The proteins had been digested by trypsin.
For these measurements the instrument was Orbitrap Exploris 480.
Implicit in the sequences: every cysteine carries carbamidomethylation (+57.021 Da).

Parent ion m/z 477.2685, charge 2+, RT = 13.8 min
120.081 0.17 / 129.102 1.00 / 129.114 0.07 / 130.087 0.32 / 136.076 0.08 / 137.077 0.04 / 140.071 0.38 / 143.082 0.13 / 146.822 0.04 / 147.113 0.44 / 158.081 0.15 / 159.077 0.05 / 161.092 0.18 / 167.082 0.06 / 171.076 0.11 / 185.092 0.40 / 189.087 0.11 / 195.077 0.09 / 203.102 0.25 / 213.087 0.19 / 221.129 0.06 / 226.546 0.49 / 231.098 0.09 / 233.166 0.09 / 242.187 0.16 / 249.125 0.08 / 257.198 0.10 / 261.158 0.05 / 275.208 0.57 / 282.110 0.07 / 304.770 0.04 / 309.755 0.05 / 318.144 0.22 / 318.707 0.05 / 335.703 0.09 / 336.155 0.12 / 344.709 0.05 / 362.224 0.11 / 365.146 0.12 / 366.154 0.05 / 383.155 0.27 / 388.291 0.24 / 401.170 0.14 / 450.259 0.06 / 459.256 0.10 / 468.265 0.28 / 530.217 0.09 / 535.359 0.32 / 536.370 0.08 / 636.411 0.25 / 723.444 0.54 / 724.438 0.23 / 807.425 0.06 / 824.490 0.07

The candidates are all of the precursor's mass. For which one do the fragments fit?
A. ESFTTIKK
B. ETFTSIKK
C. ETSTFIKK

Best fit: C
Number of matched b and y ions: 5 for A, 8 for B and 11 for C.

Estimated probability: 99%
Ions assigned: y_1 (147.113); y_2 (275.208); y_3 (388.291); y_4 (535.359); y_5 (636.411); y_5²⁺ (318.707); y_6 (723.444); y_6²⁺ (362.224); y_7 (824.490); b_2 (231.098); b_7 (807.425); y_1-H2O (129.102); y_1-NH3 (130.087); y_2-H2O (257.198); b_2-H2O (213.087); b_4-H2O (401.170); a_2 (203.102); p-H2O²⁺ (468.265); int. TS-CO (161.092); int. TS-H2O (171.076); int. TS (189.087); int. TF-CO (221.129); int. FI-CO (233.166); int. IK (242.187); int. TF (249.125); int. FI (261.158); int. STF-H2O (318.144); int. STF (336.155); F immonium (120.081)